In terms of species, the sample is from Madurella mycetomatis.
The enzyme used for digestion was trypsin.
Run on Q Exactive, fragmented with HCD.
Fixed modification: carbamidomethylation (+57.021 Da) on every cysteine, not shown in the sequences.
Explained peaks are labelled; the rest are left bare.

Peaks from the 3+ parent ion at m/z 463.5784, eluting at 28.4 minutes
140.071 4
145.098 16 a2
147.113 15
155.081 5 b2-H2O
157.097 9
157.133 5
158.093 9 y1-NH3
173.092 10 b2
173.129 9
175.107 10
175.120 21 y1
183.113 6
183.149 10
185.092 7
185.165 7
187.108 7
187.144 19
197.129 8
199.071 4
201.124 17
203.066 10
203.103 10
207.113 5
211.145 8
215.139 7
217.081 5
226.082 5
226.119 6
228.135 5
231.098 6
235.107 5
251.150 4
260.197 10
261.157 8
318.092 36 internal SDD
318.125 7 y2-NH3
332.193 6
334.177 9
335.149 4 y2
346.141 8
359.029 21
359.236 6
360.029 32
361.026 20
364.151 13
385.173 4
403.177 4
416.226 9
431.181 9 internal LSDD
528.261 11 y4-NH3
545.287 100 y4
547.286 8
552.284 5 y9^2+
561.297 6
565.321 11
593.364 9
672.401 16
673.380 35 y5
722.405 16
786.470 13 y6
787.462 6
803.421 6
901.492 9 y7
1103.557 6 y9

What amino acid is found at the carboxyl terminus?
Residue: arginine (R).

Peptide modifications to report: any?
No.

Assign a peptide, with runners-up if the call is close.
{"ATLSDDIKPICR": "99%"}

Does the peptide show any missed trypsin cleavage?
Missed cleavages: none.

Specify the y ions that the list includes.
y1, y2, y4, y5, y6, y7 and y9.